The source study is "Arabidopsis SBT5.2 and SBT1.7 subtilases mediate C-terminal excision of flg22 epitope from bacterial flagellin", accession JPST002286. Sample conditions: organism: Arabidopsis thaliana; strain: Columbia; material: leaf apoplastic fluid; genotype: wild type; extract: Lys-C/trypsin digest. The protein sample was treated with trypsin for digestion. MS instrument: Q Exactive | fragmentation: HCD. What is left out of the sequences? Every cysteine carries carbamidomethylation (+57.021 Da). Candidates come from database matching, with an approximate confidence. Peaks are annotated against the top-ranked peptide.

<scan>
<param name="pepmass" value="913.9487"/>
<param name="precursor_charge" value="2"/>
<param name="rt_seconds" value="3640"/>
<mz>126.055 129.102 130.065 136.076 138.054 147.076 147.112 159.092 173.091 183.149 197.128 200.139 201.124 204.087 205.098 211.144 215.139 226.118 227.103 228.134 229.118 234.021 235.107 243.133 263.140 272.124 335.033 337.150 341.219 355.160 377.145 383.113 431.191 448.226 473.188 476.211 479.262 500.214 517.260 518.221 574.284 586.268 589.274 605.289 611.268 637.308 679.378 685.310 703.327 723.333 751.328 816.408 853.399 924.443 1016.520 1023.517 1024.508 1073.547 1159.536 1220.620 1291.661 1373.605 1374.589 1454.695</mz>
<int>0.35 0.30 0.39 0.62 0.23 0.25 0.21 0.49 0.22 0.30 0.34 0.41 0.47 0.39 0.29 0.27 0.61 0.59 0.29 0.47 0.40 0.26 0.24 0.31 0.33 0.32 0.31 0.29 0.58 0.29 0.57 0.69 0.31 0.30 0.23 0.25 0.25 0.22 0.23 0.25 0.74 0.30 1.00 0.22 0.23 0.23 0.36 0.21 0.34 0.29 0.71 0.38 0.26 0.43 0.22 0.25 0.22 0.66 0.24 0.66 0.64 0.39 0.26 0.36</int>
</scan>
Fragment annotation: 147.112 y(1), 517.260 y(5), 574.284 y(6), 703.327 y(7), 816.408 y(8), 1016.520 y(10), 1073.547 y(11), 1220.620 y(12), 1291.661 y(13), 1454.695 y(14), 272.124 b(3), 129.102 y(1)-18, 685.310 y(7)-18, 355.160 b(4)-18, 518.221 b(5)-18, 173.091 a(2), 136.076 immonium Y
Peptide: EAATYAFGSILEGPSADK
Conf.: 99%
Modifications: none; Chemical formula: C81H123N19O29; Precursor mass error: +5.2 ppm; Bond coverage: 11 of 17; Stretches of unproven order: E1-A3, S9-I10, P14-D17